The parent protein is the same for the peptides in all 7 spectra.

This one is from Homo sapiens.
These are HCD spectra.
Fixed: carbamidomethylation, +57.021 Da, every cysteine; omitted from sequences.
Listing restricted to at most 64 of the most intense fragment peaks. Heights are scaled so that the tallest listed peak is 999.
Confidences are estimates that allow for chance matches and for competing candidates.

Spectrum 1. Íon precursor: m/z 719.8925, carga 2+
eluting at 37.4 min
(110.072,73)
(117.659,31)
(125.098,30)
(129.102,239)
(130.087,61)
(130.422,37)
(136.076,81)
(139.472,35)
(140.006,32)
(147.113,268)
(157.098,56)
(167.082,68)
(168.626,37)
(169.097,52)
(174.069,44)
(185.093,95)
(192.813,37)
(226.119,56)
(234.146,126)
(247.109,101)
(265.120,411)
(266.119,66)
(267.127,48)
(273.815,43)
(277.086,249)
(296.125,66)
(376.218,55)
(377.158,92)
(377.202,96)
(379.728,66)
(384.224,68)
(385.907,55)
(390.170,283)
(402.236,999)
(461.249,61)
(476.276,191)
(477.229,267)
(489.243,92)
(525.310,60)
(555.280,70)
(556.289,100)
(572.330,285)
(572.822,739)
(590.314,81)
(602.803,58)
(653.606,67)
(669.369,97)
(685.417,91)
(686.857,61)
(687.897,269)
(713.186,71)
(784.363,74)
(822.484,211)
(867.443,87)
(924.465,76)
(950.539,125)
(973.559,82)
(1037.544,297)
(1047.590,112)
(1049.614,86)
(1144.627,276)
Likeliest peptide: M(ox)ELVQHIGIPASK
Match confidence: high
Fragment matches:
  147.11 y1
  234.15 y2
  402.24 y4
  685.42 y7
  822.48 y8
  950.54 y9
  1049.61 y10
  525.31 y10^2
  277.09 b2
  390.17 b3
  489.24 b4
  867.44 b7
  924.47 b8
  1037.54 b9
  129.10 y1-H2O
  130.09 y1-NH3
  384.22 y4-H2O
  687.90 p-CH4SO^2
  169.10 int(PA)
  110.07 imm. H

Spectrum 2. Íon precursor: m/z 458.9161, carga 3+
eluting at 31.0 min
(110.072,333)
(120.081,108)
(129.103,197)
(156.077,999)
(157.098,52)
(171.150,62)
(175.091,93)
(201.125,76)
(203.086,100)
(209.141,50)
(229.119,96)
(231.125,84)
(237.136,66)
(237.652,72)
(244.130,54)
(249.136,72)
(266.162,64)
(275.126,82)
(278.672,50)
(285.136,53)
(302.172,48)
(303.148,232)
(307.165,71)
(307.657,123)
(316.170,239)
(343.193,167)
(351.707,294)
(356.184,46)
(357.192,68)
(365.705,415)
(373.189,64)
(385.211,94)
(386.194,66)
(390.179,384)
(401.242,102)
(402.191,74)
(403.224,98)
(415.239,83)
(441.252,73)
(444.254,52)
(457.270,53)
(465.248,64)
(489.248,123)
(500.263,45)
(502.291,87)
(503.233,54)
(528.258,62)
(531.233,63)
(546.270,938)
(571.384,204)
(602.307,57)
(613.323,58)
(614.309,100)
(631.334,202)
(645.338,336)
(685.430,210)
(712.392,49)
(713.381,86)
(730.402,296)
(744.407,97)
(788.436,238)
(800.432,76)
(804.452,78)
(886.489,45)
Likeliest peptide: KHHVEVVGVSFH
Match confidence: high
Fragment matches:
  156.08 y1
  303.15 y2
  390.18 y3
  489.25 y4
  546.27 y5
  645.34 y6
  744.41 y7
  266.16 b2
  403.22 b3
  502.29 b4
  631.33 b5
  316.17 b5^2
  730.40 b6
  365.71 b6^2
  415.24 b7^2
  886.49 b8
  285.14 y2-H2O
  528.26 y5-H2O
  249.14 b2-NH3
  385.21 b3-H2O
  386.19 b3-NH3
  613.32 b5-H2O
  614.31 b5-NH3
  307.17 b5-H2O^2
  307.66 b5-NH3^2
  712.39 b6-H2O
  713.38 b6-NH3
  357.19 b6-NH3^2
  129.10 int(VG-CO)
  157.10 int(VG)
  201.13 int(VE-CO)
  209.14 int(HV-CO)
  229.12 int(VE)
  237.14 int(HV)
  244.13 int(GVS)
  275.13 int(HH)
  465.25 int(HVEV)
  110.07 imm. H
  120.08 imm. F

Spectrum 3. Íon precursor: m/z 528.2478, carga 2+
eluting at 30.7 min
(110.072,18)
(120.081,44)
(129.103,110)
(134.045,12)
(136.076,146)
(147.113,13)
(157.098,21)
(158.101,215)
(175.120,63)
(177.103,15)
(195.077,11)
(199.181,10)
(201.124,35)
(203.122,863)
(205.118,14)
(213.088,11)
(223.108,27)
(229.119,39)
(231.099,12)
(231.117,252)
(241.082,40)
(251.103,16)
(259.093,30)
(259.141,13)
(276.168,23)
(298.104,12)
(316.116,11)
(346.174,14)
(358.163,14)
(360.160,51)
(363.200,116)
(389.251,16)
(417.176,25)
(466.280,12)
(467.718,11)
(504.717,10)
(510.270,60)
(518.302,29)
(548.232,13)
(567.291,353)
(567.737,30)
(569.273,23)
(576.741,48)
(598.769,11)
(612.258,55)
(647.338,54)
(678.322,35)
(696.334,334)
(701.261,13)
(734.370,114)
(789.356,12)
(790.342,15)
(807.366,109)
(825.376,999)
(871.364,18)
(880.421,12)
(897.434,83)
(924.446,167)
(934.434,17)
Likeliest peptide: MVEEGFSTR
Match confidence: high
Fragment matches:
  175.12 y1
  276.17 y2
  363.20 y3
  510.27 y4
  567.29 y5
  696.33 y6
  825.38 y7
  924.45 y8
  231.12 b2
  360.16 b3
  259.14 y2-NH3
  346.17 y3-NH3
  678.32 y6-H2O
  807.37 y7-H2O
  203.12 a2
  201.12 int(VE-CO)
  229.12 int(VE)
  231.10 int(EE-CO)
  241.08 int(EE-H2O)
  259.09 int(EE)
  298.10 int(EEG-H2O)
  316.12 int(EEG)
  358.16 int(VEE)
  120.08 imm. F

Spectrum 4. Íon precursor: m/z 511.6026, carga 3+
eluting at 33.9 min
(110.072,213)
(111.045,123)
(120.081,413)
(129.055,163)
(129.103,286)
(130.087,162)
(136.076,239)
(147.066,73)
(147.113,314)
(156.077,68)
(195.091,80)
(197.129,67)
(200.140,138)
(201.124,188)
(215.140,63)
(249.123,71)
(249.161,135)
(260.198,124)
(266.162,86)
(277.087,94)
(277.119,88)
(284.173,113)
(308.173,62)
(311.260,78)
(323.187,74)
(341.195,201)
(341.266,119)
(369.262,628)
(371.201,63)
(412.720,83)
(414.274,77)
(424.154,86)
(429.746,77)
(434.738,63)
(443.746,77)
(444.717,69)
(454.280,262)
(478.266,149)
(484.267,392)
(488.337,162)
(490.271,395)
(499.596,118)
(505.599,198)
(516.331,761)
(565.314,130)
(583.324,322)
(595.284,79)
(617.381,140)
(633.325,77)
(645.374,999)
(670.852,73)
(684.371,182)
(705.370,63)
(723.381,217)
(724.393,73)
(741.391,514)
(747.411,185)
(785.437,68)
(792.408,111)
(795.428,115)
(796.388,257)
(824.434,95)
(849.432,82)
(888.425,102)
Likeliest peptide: RLVFEM(ox)GTELGHK
Match confidence: high
Fragment matches:
  147.11 y1
  284.17 y2
  341.20 y3
  454.28 y4
  583.32 y5
  684.37 y6
  741.39 y7
  371.20 y7^2
  888.43 y8
  444.72 y8^2
  369.26 b3
  516.33 b4
  645.37 b5
  323.19 b5^2
  792.41 b6
  849.43 b7
  129.10 y1-H2O
  130.09 y1-NH3
  266.16 y2-H2O
  565.31 y5-H2O
  723.38 y7-H2O
  824.43 y8-CH4SO
  412.72 y8-CH4SO^2
  785.44 b7-CH4SO
  341.27 a3
  488.34 a4
  617.38 a5
  490.27 p-CH4SO^3
  505.60 p-H2O^3
  249.12 int(FE-CO)
  277.09 int(EM(ox))
  277.12 int(FE)
  308.17 int(LGH)
  424.15 int(FEM(ox))
  110.07 imm. H
  120.08 imm. F

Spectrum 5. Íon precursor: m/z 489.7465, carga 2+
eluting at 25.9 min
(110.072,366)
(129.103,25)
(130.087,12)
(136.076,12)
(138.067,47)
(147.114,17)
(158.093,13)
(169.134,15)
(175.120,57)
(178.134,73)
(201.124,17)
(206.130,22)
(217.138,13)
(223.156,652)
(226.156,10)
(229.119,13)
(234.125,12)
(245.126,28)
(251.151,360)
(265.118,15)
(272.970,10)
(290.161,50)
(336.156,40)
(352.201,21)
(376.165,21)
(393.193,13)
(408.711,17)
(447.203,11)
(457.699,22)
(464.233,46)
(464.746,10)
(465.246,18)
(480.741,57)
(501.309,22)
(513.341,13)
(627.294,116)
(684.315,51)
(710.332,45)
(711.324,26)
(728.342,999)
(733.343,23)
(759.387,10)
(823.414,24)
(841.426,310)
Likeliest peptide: HITYAMSR
Match confidence: high
Fragment matches:
  175.12 y1
  393.19 y3
  464.23 y4
  627.29 y5
  728.34 y6
  841.43 y7
  251.15 b2
  352.20 b3
  158.09 y1-NH3
  245.13 y2-NH3
  376.17 y3-NH3
  447.20 y4-NH3
  710.33 y6-H2O
  823.41 y7-H2O
  223.16 a2
  480.74 p-H2O^2
  265.12 int(TY)
  336.16 int(TYA)
  110.07 imm. H
  136.08 imm. Y

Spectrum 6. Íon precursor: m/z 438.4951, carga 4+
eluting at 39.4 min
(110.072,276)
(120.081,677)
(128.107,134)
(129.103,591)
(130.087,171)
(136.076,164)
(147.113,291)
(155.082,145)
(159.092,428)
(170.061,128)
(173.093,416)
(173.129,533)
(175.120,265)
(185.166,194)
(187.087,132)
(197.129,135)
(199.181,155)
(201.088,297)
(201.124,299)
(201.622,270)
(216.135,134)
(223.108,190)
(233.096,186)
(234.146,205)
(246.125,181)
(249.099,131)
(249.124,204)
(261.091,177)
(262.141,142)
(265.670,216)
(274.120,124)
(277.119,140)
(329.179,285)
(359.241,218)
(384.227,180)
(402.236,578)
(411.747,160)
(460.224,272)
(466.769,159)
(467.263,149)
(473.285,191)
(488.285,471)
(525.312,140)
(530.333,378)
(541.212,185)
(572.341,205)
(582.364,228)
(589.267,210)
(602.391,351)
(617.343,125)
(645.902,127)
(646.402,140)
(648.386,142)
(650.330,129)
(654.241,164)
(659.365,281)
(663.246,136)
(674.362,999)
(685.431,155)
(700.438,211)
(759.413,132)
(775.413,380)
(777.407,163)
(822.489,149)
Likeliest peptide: KAEMELVQHIGIPASK
Match confidence: high
Fragment matches:
  147.11 y1
  234.15 y2
  402.24 y4
  201.62 y4^2
  572.34 y6
  685.43 y7
  822.49 y8
  411.75 y8^2
  525.31 y10^2
  460.22 b4
  589.27 b5
  759.41 b14^2
  129.10 y1-H2O
  130.09 y1-NH3
  216.14 y2-H2O
  384.23 y4-H2O
  466.77 y9-H2O^2
  467.26 y9-NH3^2
  110.07 imm. H

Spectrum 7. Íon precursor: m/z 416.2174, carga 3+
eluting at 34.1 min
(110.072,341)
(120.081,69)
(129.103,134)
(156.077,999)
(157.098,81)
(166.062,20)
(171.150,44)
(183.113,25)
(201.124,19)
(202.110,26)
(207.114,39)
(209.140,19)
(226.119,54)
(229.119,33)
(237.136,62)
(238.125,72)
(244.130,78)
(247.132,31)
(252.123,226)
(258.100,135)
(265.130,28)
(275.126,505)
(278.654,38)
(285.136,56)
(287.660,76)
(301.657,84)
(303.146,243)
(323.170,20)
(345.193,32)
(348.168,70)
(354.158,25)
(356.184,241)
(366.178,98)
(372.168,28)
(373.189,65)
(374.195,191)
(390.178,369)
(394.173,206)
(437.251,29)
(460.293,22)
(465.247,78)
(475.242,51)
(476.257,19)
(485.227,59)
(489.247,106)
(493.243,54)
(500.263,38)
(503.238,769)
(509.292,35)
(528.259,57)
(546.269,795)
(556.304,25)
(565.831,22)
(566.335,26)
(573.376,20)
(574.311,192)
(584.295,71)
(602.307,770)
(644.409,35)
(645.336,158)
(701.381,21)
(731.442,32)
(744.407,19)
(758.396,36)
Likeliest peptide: HHVEVVGVSFH
Match confidence: high
Fragment matches:
  156.08 y1
  303.15 y2
  390.18 y3
  489.25 y4
  546.27 y5
  645.34 y6
  323.17 y6^2
  744.41 y7
  275.13 b2
  374.20 b3
  503.24 b4
  252.12 b4^2
  602.31 b5
  301.66 b5^2
  701.38 b6
  758.40 b7
  285.14 y2-H2O
  372.17 y3-H2O
  528.26 y5-H2O
  356.18 b3-H2O
  485.23 b4-H2O
  584.30 b5-H2O
  247.13 a2
  475.24 a4
  574.31 a5
  129.10 int(VG-CO)
  157.10 int(VG)
  201.12 int(VE-CO)
  209.14 int(HV-CO)
  226.12 int(GVS-H2O)
  229.12 int(VE)
  237.14 int(HV)
  244.13 int(GVS)
  348.17 int(HVE-H2O)
  366.18 int(HVE)
  465.25 int(HVEV)
  110.07 imm. H
  120.08 imm. F

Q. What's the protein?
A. Antizyme inhibitor 2 (AZIN2, Q96A70).

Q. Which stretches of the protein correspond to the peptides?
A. MVEEGFSTR (12-20), KAEMELVQHIGIPASK (93-108), MELVQHIGIPASK (96-108), KHHVEVVGVSFH (187-198), HHVEVVGVSFH (188-198), RLVFEMGTELGHK (217-229), HITYAMSR (405-412).

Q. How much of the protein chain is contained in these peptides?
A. Sequence coverage: 58/460 residues, 13%.